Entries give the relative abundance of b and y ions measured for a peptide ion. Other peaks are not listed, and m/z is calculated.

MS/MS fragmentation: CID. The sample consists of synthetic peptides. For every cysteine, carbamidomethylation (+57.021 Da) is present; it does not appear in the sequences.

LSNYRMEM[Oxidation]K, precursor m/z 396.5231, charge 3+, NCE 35
147.113 1 y1
201.123 5 b2
212.099 1 y3++
294.148 3 y2
315.166 1 b3
317.669 1 b5++
355.670 1 y5++
383.189 1 b6++
423.191 1 y3
437.202 3 y6++
447.711 2 b7++
478.230 1 b4
494.223 56 y7++
521.228 1 b8++
537.739 100 y8++
554.231 1 y4
634.331 1 b5
710.332 1 y5
765.371 1 b6
894.414 1 b7

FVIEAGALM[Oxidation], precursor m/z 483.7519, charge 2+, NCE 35
166.053 53 y1
247.144 36 b2
279.137 78 y2
350.174 27 y3
360.228 30 b3
407.196 75 y4
478.233 20 y5
489.271 15 b4
560.308 69 b5
607.276 52 y6
617.329 29 b6
688.366 81 b7
720.360 42 y7
801.451 100 b8
819.428 1 y8

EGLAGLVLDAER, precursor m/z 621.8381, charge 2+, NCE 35
175.119 1 y1
187.071 1 b2
300.155 7 b3
304.162 4 y2
351.693 1 y6++
371.193 7 b4
375.199 12 y3
408.235 1 y7++
428.214 3 b5
436.745 1 y8++
472.264 4 y9++
490.226 46 y4
528.806 5 y10++
541.298 21 b6
557.317 1 y11++
603.310 85 y5
640.366 20 b7
702.378 100 y6
753.451 18 b8
815.462 19 y7
868.477 6 b9
872.484 62 y8
939.515 3 b10
943.521 32 y9
1056.605 1 y10
1068.557 3 b11
1113.626 1 y11

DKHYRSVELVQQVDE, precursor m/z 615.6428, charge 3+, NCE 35
244.129 1 b2
263.087 14 y2
272.629 1 b4++
362.156 2 y3
381.188 1 b3
394.196 1 b6++
443.730 1 b7++
490.214 4 y4
508.251 2 b8++
544.251 1 b4
564.793 4 b9++
614.328 1 b10++
618.273 1 y5
651.338 1 y11++
678.357 15 b11++
700.353 1 b5
717.341 1 y6
732.870 1 y12++
742.386 29 b12++
787.385 1 b6
791.920 100 b13++
801.400 1 y13++
830.425 1 y7
849.434 46 b14++
865.447 1 y14++
886.453 1 b7
959.468 1 y8
1015.496 1 b8
1058.536 1 y9
1128.580 1 b9
1145.568 1 y10
1227.648 1 b10

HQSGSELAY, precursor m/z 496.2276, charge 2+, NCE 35
182.081 36 y1
249.109 1 b5++
253.118 13 y2
266.125 1 b2
313.630 1 b6++
353.157 1 b3
366.202 3 y3
370.172 18 b7++
405.691 100 b8++
410.178 1 b4
497.210 1 b5
582.277 1 y5
626.253 7 b6
639.298 1 y6
726.330 1 y7
739.337 28 b7
810.374 94 b8
854.389 1 y8

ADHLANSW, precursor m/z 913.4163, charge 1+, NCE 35
292.129 1 y2
324.130 20 b3
406.172 1 y3
437.214 43 b4
477.209 1 y4
508.251 56 b5
590.293 8 y5
622.294 57 b6
709.326 100 b7
727.352 50 y6
842.379 1 y7

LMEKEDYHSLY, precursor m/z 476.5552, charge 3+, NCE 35
182.081 11 y1
245.132 7 b2
260.132 1 y4++
295.165 1 y2
316.160 1 b5++
341.663 1 y5++
374.174 2 b3
382.197 1 y3
399.177 1 y6++
455.205 1 b7++
463.698 1 y7++
502.269 2 b4
519.256 1 y4
523.734 3 b8++
527.746 2 y8++
567.250 9 b9++
592.267 100 y9++
623.792 25 b10++
631.312 1 b5
657.787 35 y10++
682.320 2 y5
746.339 1 b6
797.346 1 y6
909.402 1 b7
926.389 1 y7
1046.461 1 b8
1054.484 1 y8
1133.493 1 b9
1183.527 1 y9

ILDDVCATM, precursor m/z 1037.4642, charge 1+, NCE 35
322.143 1 y3
342.202 2 b3
457.229 7 b4
482.174 42 y4
556.298 24 b5
581.242 6 y5
696.269 6 y6
716.328 41 b6
787.365 87 b7
811.296 8 y7
888.413 100 b8
924.380 2 y8

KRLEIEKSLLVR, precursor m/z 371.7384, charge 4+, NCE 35
137.597 1 y2++
143.105 1 b2++
175.119 6 y1
176.448 1 b4+++
194.139 3 y3++
214.143 1 b5+++
239.166 1 y6+++
250.681 3 y4++
257.157 1 b6+++
264.169 1 b4++
274.187 30 y2
282.180 1 y7+++
285.203 12 b2
294.197 8 y5++
319.875 2 y8+++
320.711 1 b5++
328.866 2 b8+++
358.245 4 y6++
362.889 100 y9+++
366.561 1 b9+++
385.232 1 b6++
387.271 45 y3
404.255 2 b10+++
422.766 6 y7++
437.278 1 b11+++
449.279 20 b7++
452.617 16 y11+++
479.308 15 y8++
492.795 1 b8++
500.355 7 y4
527.330 2 b4
543.830 2 y9++
549.338 1 b9++
587.388 6 y5
600.372 4 y10++
640.414 1 b5
655.414 1 b11++
678.422 1 y11++
715.482 1 y6
769.457 2 b6
844.525 1 y7
897.552 1 b7
957.609 1 y8

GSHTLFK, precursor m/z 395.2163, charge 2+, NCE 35
145.061 2 b2
147.113 11 y1
192.087 1 b4++
282.120 8 b3
294.181 12 y2
323.190 100 y5++
366.706 33 y6++
383.167 6 b4
407.265 6 y3
496.251 9 b5
508.313 33 y4
643.320 24 b6
645.372 11 y5
732.404 1 y6

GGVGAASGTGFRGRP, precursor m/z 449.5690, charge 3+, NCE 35
214.119 11 b3
243.151 3 y4++
271.140 5 b4
272.172 1 y2
316.685 1 y5++
329.193 1 y3
342.177 18 b5
345.196 3 y6++
395.720 4 y7++
413.214 11 b6
424.230 25 y8++
467.746 47 y9++
500.246 5 b7
503.265 55 y10++
509.757 1 b12++
538.783 23 y11++
557.268 1 b8
567.294 100 y12++
616.828 3 y13++
645.339 1 y14++
658.315 1 b9
689.384 1 y6
715.337 1 b10
847.453 1 y8

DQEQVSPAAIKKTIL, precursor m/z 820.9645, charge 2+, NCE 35
244.093 9 b2
245.186 2 y2
346.234 1 y3
373.135 11 b3
429.295 2 y8++
474.329 15 y4
501.194 21 b4
521.337 4 y10++
570.871 3 y11++
584.304 19 b11++
600.262 30 b5
602.424 36 y5
634.900 14 y12++
648.351 6 b12++
687.294 19 b6
698.875 48 b13++
699.422 37 y13++
715.508 19 y6
755.417 100 b14++
763.451 91 y14++
784.347 8 b7
786.545 13 y7
855.384 8 b8
857.582 5 y8
926.421 15 b9
954.635 61 y9
1039.505 34 b10
1041.667 71 y10
1140.735 19 y11
1167.600 3 b11
1268.794 5 y12
1295.695 13 b12
1396.743 1 b13
1397.836 4 y13
1525.895 1 y14